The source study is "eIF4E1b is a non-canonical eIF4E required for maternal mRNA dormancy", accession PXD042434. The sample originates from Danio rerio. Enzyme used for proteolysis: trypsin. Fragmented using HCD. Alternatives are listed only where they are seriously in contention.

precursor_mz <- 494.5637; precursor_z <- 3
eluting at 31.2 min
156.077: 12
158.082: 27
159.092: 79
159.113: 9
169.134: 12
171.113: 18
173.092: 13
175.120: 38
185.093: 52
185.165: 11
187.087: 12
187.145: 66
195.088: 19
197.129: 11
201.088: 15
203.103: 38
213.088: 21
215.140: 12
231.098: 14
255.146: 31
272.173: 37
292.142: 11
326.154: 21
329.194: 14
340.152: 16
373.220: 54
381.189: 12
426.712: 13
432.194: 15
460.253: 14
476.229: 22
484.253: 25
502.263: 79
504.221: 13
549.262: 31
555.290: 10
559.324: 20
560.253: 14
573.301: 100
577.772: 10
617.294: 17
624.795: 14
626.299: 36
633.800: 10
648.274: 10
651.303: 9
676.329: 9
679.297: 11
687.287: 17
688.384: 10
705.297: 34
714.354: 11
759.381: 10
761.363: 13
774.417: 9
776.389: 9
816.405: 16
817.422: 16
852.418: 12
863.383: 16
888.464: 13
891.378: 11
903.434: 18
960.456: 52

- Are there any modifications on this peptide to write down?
  No, there is none to report.

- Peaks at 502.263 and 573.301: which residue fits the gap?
  The match is alanine (A): gap 71.038, residue mass 71.037.

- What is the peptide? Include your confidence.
  ETPGHGSGWAETPR - very high

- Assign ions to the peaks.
  159.092 = immonium W | 173.092 = internal AE-CO | 175.120 = y1 | 195.088 = internal GH | 201.088 = internal AE | 203.103 = a2 | 213.088 = b2-H2O | 231.098 = b2 | 255.146 = y2-NH3 | 272.173 = y2 | 292.142 = internal PGH | 373.220 = y3 | 484.253 = y4-H2O | 502.263 = y4 | 504.221 = b5-H2O | 549.262 = y10^2 | 555.290 = y5-H2O | 573.301 = y5 | 577.772 = y11^2 | 617.294 = y12-H2O^2 | 626.299 = y12^2 | 648.274 = b7-H2O | 705.297 = b8-H2O | 759.381 = y6 | 816.405 = y7 | 891.378 = b9-H2O | 903.434 = y8 | 960.456 = y9

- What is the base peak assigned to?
  For m/z 573.301, the assignment is y5: the last 5 residues (AETPR), charge 1+.

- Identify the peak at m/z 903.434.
  m/z 903.434, ion y8, the last 8 residues (SGWAETPR), charge 1+.